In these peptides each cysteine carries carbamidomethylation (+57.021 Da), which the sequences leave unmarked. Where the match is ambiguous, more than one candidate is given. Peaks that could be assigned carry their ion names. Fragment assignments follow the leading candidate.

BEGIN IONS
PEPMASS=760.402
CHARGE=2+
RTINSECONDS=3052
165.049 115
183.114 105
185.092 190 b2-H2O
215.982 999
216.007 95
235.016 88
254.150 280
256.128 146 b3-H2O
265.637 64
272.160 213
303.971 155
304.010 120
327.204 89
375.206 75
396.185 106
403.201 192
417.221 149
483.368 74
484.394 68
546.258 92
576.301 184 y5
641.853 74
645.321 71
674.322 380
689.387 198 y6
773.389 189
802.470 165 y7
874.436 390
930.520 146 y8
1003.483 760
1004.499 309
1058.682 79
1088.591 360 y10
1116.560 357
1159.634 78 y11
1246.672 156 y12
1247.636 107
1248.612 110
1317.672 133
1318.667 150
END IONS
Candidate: TTASASAQLLEQTAK, confident
Modified residues: none | Calculated monoisotopic mass: 1518.7890 Da | Share of listed intensity explained: 21% | Cleavages seen: 7 of 14 | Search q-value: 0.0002 | Source protein: Dynactin subunit 1a isoform X1 (dctn1a, A0AC58FY45) | Location: 1149-1163 | Taxon: Danio rerio | Observed mass: 1518.789 Da | Residues the ladder does not order: T1-A3, S6-A7, E11-K15

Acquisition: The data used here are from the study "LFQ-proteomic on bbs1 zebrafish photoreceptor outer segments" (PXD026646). The sample under study is from Danio rerio. Conditions of this sample: material: photoreceptor outer segments (retina); genotype: bbs1 knockout; time: adult, 5 months; extract: sucrose gradient enriched outer segments. Protease used: trypsin. How were the spectra acquired? On Q Exactive HF, using HCD.